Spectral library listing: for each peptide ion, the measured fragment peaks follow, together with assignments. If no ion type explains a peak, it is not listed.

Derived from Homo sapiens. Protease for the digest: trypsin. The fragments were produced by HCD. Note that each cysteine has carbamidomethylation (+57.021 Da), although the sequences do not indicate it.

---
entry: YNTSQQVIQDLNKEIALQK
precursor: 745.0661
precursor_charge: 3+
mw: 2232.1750
mz: [136.08, 278.11, 201.12, 229.12, 706.91, 978.54, 261.09, 147.11, 928.02, 129.10, 101.07, 258.14, 756.44, 820.47, 459.29, 275.17, 216.10, 1412.81, 811.96, 388.25, 875.99, 1171.67, 250.12, 130.09, 379.16, 701.42, 1299.73, 344.16, 650.37, 572.38, 257.16, 943.56, 884.50, 1035.56, 242.15, 641.85, 257.12, 102.06, 1056.64, 443.22, 445.20, 228.13, 200.14, 1026.56, 829.51]
relInt: [1000, 409, 236, 224, 176, 175, 169, 167, 161, 160, 154, 128, 124, 124, 120, 117, 114, 109, 96, 95, 92, 91, 82, 78, 77, 76, 76, 74, 72, 71, 69, 59, 58, 53, 53, 51, 51, 49, 49, 48, 47, 45, 45, 41, 39]
ann: ["Y immonium", "b2", "internal DL-CO", "internal DL", "y12 2+", "y17 2+", "b2-NH3", "y1", "y16 2+", "y1-H2O", "Q immonium", "y2-NH3", "y13 2+", "y14 2+", "y4", "y2", "internal NT", "y12", "y14-NH3 2+", "y3", "y15-NH3 2+", "y10", "a2", "y1-NH3", "b3", "y6", "y11", "internal SQQ", "y11 2+", "y5", "y2-H2O", "y8", "y15 2+", "y18 2+", "internal IQ", "y11-NH3 2+", "internal QQ", "E immonium", "y9", "internal SQQV", "internal TSQQ", "internal QV", "internal QV-CO", "y18-H2O 2+", "y7"]
Conf.: confident, 99%

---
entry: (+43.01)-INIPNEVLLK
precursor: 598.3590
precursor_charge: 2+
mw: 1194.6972
mz: [812.49, 271.14, 129.10, 86.10, 157.10, 228.13, 440.21, 84.08, 553.30, 341.15, 147.11, 87.06, 666.38, 356.23, 130.09, 200.14, 373.28, 406.75, 1039.61, 925.57, 212.10, 84.04, 254.11, 384.23, 260.20, 472.35, 795.47, 102.06, 794.48, 343.16]
relInt: [1000, 701, 561, 494, 447, 331, 164, 163, 155, 146, 121, 101, 100, 96, 89, 86, 81, 58, 57, 57, 52, 49, 48, 43, 42, 40, 34, 33, 18, 16]
ann: ["y7", "b2", "a1", "L/I immonium", "b1", "internal NI", "internal PNEV", "K-NH3 immonium", "internal PNEVL", "internal PNE", "y1", "N immonium", "internal PNEVLL", "a3", "y1-NH3", "internal NI-CO", "y3", "y7 2+", "y9", "y8", "internal PN", "E-H2O immonium", "b2-NH3", "b3", "y2", "y4", "y7-NH3", "E immonium", "y7-H2O", "internal NEV"]
Conf.: confident, 99%

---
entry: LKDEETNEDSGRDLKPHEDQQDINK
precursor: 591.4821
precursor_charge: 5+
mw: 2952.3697
mz: [261.16, 374.24, 244.13, 489.27, 245.08, 217.08, 242.19, 612.29, 989.46, 615.30, 235.12, 479.19, 357.21, 244.09, 716.35, 830.39, 600.30, 617.32, 502.21, 1223.55, 486.26, 216.10, 698.34, 728.35, 374.12, 665.65, 780.36, 860.41, 227.07, 597.28, 228.13, 416.19]
relInt: [1000, 646, 572, 503, 499, 491, 428, 392, 330, 292, 284, 236, 233, 227, 204, 198, 191, 189, 184, 170, 167, 163, 145, 100, 100, 93, 88, 88, 83, 82, 80, 79]
ann: ["y2", "y3", "y2-NH3", "y4", "internal DE", "internal DE-CO", "b2", "y10 2+", "y8", "b5", "b4-NH3 2+", "internal PHED", "b3", "internal NE", "b6", "b7", "y5-NH3", "y5", "internal KDEE", "y10", "b4", "internal TN", "b6-H2O", "y6-NH3", "internal DEE", "y17 3+", "y20 3+", "y7", "internal DE-H2O", "b5-H2O", "internal IN", "internal DSGR"]
Conf.: confident, 99%

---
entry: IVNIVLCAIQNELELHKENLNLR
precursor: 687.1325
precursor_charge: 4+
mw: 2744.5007
mz: [185.16, 327.20, 213.16, 200.14, 866.95, 811.43, 228.13, 1047.54, 967.52, 875.46, 932.01, 1104.08, 440.29, 886.51, 1023.57, 345.16, 758.41, 1153.61, 133.04, 539.36, 689.89, 214.12, 512.29, 232.07, 754.41, 629.37, 1136.66, 274.12, 412.29, 1039.03, 175.12, 568.83, 101.07, 883.50, 1265.69, 373.19, 633.35, 959.01, 110.07, 426.27, 698.70, 802.92, 444.22, 204.08, 402.24, 1095.57, 242.15, 652.44]
relInt: [1000, 722, 541, 532, 458, 422, 384, 374, 371, 358, 309, 288, 209, 203, 191, 186, 184, 174, 171, 132, 129, 125, 116, 110, 105, 101, 100, 95, 91, 90, 79, 73, 70, 70, 69, 60, 59, 57, 56, 56, 55, 53, 51, 49, 47, 46, 45, 44]
ann: ["a2", "b3", "b2", "internal NI-CO", "y14-NH3 2+", "y13 2+", "internal NI", "y17 2+", "y16 2+", "y14 2+", "y15 2+", "y18 2+", "b4", "y7", "y8", "internal LCA", "y6", "y19 2+", "C(cam) immonium", "b5", "y11 2+", "internal VN", "y8 2+", "internal CA", "y12 2+", "y5", "y9", "internal LC", "a4", "y17-NH3 2+", "y1", "y9 2+", "Q immonium", "b8", "y10", "internal VLC", "y10 2+", "y16-NH3 2+", "H immonium", "internal VNIV", "y17 3+", "y13-NH3 2+", "internal VLCA", "internal CA-CO", "y3", "y18-NH3 2+", "internal IQ", "b6"]
Conf.: confident, 99%